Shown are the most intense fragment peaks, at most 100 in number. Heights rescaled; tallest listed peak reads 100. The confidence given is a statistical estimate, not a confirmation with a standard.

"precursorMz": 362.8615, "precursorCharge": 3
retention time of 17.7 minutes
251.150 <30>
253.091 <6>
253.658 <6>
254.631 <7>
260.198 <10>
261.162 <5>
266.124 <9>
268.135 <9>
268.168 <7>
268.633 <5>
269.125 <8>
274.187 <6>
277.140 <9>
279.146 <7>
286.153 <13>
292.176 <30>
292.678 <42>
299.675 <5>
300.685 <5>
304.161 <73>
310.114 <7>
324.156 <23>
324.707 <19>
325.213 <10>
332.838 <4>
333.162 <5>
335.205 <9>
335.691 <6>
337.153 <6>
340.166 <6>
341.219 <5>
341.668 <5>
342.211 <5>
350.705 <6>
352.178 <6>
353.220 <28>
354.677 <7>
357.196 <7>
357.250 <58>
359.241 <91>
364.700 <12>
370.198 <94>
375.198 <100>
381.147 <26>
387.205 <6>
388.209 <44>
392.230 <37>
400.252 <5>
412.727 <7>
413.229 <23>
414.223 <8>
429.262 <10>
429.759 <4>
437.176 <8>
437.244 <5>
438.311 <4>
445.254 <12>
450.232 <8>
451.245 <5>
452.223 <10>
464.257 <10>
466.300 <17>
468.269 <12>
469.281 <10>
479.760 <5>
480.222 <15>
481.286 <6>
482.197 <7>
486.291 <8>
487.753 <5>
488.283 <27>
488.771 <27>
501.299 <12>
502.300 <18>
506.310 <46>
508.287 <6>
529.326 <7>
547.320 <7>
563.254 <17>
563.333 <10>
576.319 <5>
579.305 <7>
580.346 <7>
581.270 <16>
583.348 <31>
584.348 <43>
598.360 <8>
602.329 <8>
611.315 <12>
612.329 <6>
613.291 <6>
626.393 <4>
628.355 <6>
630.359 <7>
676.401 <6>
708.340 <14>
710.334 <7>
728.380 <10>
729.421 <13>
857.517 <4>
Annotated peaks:
- 359.241: y3 +LAR
- 506.310: y4 +F
- 253.658: y4^2+
- 479.760: y8^2+
- 266.124: b3 +AGH
- 381.147: b4 +D
- 480.222: b5 +V
- 581.270: b6 +T
- 342.211: y3-17
- 563.254: b6-18
- 710.334: b7-18
- 452.223: a5
Shortlist:
#1 AGHDVTFLAR, probability 99%
Mods: none | Formula: C48H75N15O14 | Mass error: +0.8 ppm | Share of listed intensity explained: 17% | Backbone bonds with an ion: 6 of 9 | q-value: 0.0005 | Protein match: 2-dehydropantoate 2-reductase (panE, Q1D7P9) | Protein positions: 22-31 | Neutral mass: 1085.563 Da | Order taken from the database: A1-G2, L8-R10
Probable co-eluting peptide: HIHLPEPIK (3+, m/z 361.88): b2 251.150, y2 260.198, y3 357.250, b3 388.209, y4 486.291, y5 583.348

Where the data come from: The origin of the sample is Myxococcus xanthus DK 1622. The sample: strain: DK1622 background; material: cells. Proteolytic enzyme: trypsin. The peptide ions were fragmented by HCD; the mass spectrometer was Orbitrap Exploris 480.